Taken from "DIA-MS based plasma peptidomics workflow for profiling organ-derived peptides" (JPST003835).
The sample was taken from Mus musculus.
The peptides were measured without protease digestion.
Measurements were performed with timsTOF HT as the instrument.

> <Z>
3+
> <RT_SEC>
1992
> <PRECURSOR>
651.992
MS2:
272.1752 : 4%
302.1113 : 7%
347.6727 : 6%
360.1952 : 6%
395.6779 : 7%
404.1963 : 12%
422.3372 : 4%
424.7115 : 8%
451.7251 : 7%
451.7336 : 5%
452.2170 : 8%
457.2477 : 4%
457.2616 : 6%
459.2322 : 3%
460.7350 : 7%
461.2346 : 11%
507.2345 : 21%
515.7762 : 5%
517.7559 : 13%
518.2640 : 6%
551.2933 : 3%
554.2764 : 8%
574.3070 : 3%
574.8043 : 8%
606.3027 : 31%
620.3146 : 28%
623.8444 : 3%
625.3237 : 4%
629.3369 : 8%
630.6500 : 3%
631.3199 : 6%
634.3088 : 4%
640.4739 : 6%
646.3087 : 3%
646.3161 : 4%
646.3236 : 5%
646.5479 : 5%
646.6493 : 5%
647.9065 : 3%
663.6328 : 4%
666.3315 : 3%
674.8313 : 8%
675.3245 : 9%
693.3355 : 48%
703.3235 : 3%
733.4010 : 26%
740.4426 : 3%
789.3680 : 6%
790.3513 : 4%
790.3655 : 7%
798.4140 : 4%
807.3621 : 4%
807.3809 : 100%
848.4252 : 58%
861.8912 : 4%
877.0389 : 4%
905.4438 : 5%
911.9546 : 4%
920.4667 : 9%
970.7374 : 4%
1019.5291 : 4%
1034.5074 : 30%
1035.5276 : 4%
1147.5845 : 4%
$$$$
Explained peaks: [(360.1952, "y3"), (507.2345, "y4"), (606.3027, "y5"), (693.3355, "y6"), (807.3809, "y7"), (404.1963, "y7^2+"), (920.4667, "y8"), (460.7350, "y8^2+"), (457.2477, "b4"), (620.3146, "b5"), (733.4010, "b6"), (848.4252, "b7"), (424.7115, "b7^2+"), (1034.5074, "b8"), (517.7559, "b8^2+"), (1147.5845, "b9"), (574.3070, "b9^2+"), (631.3199, "b10^2+"), (674.8313, "b11^2+"), (629.3369, "y6-CH4SO"), (675.3245, "y6-H2O"), (789.3680, "y7-H2O"), (790.3513, "y7-NH3"), (395.6779, "y7-NH3^2+"), (451.7251, "y8-H2O^2+"), (452.2170, "y8-NH3^2+"), (666.3315, "b11-NH3^2+"), (646.3161, "prec-NH3^3+"), (302.1113, "DW internal"), (646.6493, "prec-NH3^3+ M+1")]
Plausible peptides:
1. RVSNYIDWINSVM(ox)ARN: almost certain, 99%
Mods: oxidation on M13
Elemental formula: C84H132N26O26S
Monoisotopic mass: 1952.9527 Da
Share of listed intensity explained: 75%
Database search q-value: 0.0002
Source protein: Chymotrypsin-like elastase family member 2A (Cela2a, P05208)
Location: 256-271
Protein's organism: Mus musculus
Neutral mass: 1952.954 Da